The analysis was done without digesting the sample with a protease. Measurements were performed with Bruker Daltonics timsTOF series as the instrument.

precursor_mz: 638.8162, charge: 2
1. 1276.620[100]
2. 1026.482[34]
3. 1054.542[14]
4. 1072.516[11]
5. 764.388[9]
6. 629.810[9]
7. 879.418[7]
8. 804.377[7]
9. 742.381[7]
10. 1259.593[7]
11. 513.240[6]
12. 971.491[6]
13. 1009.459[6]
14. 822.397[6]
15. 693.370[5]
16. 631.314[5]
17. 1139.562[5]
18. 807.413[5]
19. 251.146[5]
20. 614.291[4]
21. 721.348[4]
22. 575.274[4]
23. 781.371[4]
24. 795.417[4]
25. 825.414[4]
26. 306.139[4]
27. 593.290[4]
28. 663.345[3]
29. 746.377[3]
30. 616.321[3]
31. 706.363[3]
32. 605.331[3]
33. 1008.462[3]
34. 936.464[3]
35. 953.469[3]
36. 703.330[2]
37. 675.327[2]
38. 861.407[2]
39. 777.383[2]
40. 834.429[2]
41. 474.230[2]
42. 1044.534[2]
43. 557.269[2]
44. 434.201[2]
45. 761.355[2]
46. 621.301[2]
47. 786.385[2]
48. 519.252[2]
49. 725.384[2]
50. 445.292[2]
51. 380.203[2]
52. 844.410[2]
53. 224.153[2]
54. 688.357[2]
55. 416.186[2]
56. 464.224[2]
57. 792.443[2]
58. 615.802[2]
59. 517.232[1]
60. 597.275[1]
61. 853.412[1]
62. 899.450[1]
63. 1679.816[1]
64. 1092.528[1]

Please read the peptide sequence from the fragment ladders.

The neutral mass of the precursor (m/z 638.8162, 2+) is 1275.618 Da.

y-ion series, C-terminus onward, starting at 19.018 (water plus a proton):
y2 306.139: +287.121 = a gap consistent with T + W
y3 434.201: +128.062 = Q
y5 663.345: +229.144 = a gap consistent with K + T
y6 764.388: +101.043 = T
y7 879.418: +115.030 = D
y8 1026.482: +147.064 = F
y9 1139.562: +113.080 = L/I
Gap from the last y ion to MH+: 137.06 = H

b ions: N-terminus first, starting mass one proton (1.007):
b2 251.146: +250.139 = a gap consistent with H + L/I
b4 513.240: +262.094 = a gap consistent with D + F, or M + M
b5 614.291: +101.051 = T
b6 742.381: +128.090 = K
b8 971.491: +229.110 = a gap consistent with Q + T
From the final b ion to the whole peptide (MH+ minus water): 287.12 = a gap consistent with M + R, or T + W

Joining the ladders at b 742.381 and y 434.201: 101.05 = T

Together the steps give HLFDTKTQ(287.121 Da), with each open stretch written as its mass. Leu and Ile weigh the same, so both are written L.

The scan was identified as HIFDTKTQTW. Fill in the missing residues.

TW accounts for the 287.121 gap (calc. 287.127).
Total: 1275.625 Da calculated, 1275.618 Da from the precursor.

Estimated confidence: high, 99%
Marked peaks: 251.146 b2; 306.139 y2; 380.203 b3-H2O; 416.186 y3-H2O; 434.201 y3; 513.240 b4; 517.232 y4-H2O; 614.291 b5; 629.810 prec-H2O(2+); 663.345 y5; 742.381 b6; 746.377 y6-H2O; 764.388 y6; 825.414 b7-H2O; 861.407 y7-H2O; 879.418 y7; 953.469 b8-H2O; 971.491 b8; 1008.462 y8-H2O; 1009.459 y8-NH3; 1026.482 y8; 1044.534 a9; 1054.542 b9-H2O; 1072.516 b9; 1139.562 y9; 1276.620 prec